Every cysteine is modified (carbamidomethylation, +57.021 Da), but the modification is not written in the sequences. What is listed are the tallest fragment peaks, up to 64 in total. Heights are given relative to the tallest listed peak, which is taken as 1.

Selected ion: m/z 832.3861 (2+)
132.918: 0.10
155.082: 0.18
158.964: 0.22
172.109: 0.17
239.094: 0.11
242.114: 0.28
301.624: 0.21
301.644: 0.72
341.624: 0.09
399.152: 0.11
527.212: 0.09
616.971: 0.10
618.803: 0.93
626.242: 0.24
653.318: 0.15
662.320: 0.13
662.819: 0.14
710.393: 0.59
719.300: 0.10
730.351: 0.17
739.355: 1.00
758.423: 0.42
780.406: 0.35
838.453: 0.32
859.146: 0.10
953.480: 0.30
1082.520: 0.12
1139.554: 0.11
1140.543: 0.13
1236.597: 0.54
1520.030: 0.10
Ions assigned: y7 710.393; y9 +GA 838.453; y10 +N[Deamidated] 953.480; y11 +E 1082.520; y12 +G 1139.554; y13 +P 1236.597; y13(2+) 618.803; y14(2+) +S 662.320; y16(2+) +PG 739.355; y14-H2O(2+) 653.318; y16-H2O(2+) 730.351; internal PG 155.082; internal PGS 242.114; internal PGEN[Deamidated] 399.152; internal PGEN[Deamidated]GA 527.212; y14(2+) 13C 662.819
Leading candidate: GEPGSPGEN[Deamidated]GAPGQVGPR [90%]
Modifications: deamidation on N9 | Molecular formula: C68H106N22O27 | Monoisotopic mass: 1662.7598 Da | Share of listed intensity explained: 62% | Bonds covered: 8 of 17 | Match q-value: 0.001 | Observed mass: 1662.758 Da

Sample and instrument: Biological source: Xenopus laevis. Conditions of this sample: material: calvaria bone (frontoparietal); time: stage NF60 (metamorphic tadpole). Digested with trypsin. Setup: Q Exactive HF-X, HCD.